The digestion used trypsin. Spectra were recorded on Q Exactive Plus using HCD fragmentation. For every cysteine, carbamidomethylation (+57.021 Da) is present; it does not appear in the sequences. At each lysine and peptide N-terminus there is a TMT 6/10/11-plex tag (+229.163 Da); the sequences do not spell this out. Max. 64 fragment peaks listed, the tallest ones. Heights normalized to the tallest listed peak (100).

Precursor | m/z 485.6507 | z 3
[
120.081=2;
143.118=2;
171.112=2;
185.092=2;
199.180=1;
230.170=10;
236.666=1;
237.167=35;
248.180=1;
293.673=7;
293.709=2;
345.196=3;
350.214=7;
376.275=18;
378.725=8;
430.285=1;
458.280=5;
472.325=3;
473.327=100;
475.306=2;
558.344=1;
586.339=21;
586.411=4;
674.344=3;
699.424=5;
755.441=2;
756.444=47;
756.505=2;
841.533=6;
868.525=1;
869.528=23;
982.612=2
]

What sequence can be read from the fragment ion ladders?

Taking the precursor at m/z 485.6507 with its charge of 3+, we get a neutral mass of 1453.930 Da.

y ladder (C-terminus first), start = water + proton (19.018):
y1 376.275: +357.257 = K(+229.16)
y2 473.327: +97.052 = P
y3 586.411: +113.084 = L/I
Going from the last y ion to the whole peptide (MH+): 868.53 = a gap, not read here

Beginning at a proton (1.007), read the b ions from the N-terminus:
b1 345.196: +344.189 = D with the terminal +229.16
b2 458.280: +113.084 = L/I
b3 586.339: +128.059 = Q
b4 699.424: +113.085 = L/I
b5 756.444: +57.020 = G
b6 869.528: +113.084 = L/I
b7 982.612: +113.084 = L/I
Gap from the last b ion to MH+ - H2O: 454.31 = tentatively K(+229.16) + P, order unknown

Peptide match DIQLGLLPK; calc. mass 1453.927 Da. The steps do not tell L from I, so the letters chosen there are not shown by the ladders.

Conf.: 99%
Explained peaks: internal LG-28 143.118, internal LG 171.112, whole tag 230.170, y2^2+ 237.167, y3^2+ 293.709, b1 345.196, y1 376.275, a2 430.285, b2 458.280, y2 473.327, a3 558.344, b3 586.339, y3 586.411, b4 699.424, b5 756.444, a6 841.533, b6 869.528, b7 982.612